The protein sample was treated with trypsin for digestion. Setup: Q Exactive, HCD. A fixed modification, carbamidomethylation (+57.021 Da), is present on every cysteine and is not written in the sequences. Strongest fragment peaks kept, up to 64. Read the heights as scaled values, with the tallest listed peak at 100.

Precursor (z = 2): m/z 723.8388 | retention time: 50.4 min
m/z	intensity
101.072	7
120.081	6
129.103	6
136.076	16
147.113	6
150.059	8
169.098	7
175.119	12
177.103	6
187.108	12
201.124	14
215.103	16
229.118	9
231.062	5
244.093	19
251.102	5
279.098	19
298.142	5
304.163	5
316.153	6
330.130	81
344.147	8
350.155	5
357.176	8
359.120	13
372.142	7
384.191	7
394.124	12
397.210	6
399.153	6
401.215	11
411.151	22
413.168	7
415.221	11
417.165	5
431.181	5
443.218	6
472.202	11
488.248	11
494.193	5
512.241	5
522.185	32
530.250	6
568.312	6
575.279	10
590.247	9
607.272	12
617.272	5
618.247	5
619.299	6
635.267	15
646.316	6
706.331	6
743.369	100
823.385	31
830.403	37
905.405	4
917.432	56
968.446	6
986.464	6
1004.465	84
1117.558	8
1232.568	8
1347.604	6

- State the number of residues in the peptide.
  Its length is 14 residues.

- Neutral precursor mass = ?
  Subtract 1.00728 from the m/z and multiply the result by 2: 1445.663 Da.

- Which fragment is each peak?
  175.119 y1 +R, 304.163 y2 +E, 401.215 y3 +P, 488.248 y4 +S, 575.279 y5 +S, 646.316 y6 +A, 743.369 y7 +P, 830.403 y8 +S, 917.432 y9 +S, 1004.465 y10 +S, 1117.558 y11 +L, 1232.568 y12 +D, 1347.604 y13 +D, 215.103 b2 +VD, 330.130 b3 +D, 443.218 b4 +L, 530.250 b5 +S, 384.191 y3-NH3, 986.464 y10-H2O, 512.241 b5-H2O, 187.108 a2, 415.221 a4, 169.098 internal-PA, 201.124 internal-LS, 229.118 internal-DL, 231.062 internal-DD, 298.142 internal-DLS-H2O, 316.153 internal-DLS, 344.147 internal-DDL, 431.181 internal-DDLS

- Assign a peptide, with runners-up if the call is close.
  VDDLSSSPASSPER [99%]

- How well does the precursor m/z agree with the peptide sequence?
  Computed m/z 723.8390, giving -0.3 ppm error.

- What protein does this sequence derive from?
  DDB1- and CUL4-associated factor 5 (DCAF5, A0A8V0ZEA0, Gallus gallus), residues 552 to 565 (other genes whose proteins hold it: 2).

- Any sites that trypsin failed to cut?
  The peptide contains none.